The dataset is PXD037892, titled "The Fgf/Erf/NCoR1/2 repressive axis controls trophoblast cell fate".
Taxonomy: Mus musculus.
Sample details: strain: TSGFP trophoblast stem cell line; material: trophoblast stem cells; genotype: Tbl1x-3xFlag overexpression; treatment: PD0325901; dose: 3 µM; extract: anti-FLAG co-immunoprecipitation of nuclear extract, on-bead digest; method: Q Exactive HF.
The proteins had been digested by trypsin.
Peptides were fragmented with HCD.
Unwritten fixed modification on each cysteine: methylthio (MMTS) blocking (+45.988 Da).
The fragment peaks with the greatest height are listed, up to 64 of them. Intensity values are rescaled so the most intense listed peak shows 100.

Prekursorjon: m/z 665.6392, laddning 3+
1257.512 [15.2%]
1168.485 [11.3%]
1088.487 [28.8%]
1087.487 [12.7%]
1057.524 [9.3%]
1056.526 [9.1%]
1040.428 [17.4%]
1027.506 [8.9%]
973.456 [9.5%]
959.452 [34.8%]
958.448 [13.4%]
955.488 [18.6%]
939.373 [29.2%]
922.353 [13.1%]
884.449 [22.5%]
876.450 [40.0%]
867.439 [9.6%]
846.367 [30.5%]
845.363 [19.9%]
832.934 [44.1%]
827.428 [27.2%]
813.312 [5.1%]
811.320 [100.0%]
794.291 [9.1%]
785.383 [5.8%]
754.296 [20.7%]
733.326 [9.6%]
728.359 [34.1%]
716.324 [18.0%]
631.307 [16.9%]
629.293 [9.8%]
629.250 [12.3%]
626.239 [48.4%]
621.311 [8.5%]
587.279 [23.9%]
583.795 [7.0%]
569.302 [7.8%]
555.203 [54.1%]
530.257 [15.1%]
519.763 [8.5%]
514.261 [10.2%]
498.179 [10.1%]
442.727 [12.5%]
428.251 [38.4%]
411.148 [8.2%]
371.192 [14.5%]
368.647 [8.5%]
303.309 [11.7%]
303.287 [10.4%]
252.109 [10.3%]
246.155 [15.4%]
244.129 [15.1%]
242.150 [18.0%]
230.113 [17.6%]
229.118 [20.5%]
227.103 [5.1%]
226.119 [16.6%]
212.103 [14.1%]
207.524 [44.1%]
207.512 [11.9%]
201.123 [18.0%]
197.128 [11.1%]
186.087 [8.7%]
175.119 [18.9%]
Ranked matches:
1. DGNKVDVVGATQGQAGSCSR | 0.99
Error: +0.6 ppm
Intensity explained: 48%
Source protein: Eukaryotic translation initiation factor 4B (Eif4b, Q8BGD9)
Residues: 526-545
Observed mass: 1993.896 Da
Residues whose order the peaks leave open: D1-V5, C18-S19
Assigned peaks:
* 175.119 = y1
* 186.087 = int. QG
* 212.103 = int. TQ-H2O
* 230.113 = int. TQ
* 368.647 = y7-H2O++
* 371.192 = int. DVVG
* 411.148 = y3
* 442.727 = b9++
* 498.179 = y4
* 514.261 = b5
* 519.763 = b11-H2O++
* 555.203 = y5
* 583.795 = b12-H2O++
* 621.311 = b13++
* 626.239 = y6
* 629.293 = b6
* 728.359 = b7
* 754.296 = y7
* 794.291 = y8-NH3
* 811.320 = y8
* 827.428 = b8
* 884.449 = b9
* 922.353 = y9-NH3
* 939.373 = y9
* 955.488 = b10
* 1040.428 = y10
* 1056.526 = b11
* 1057.524 = b11 iso1
* 1168.485 = y12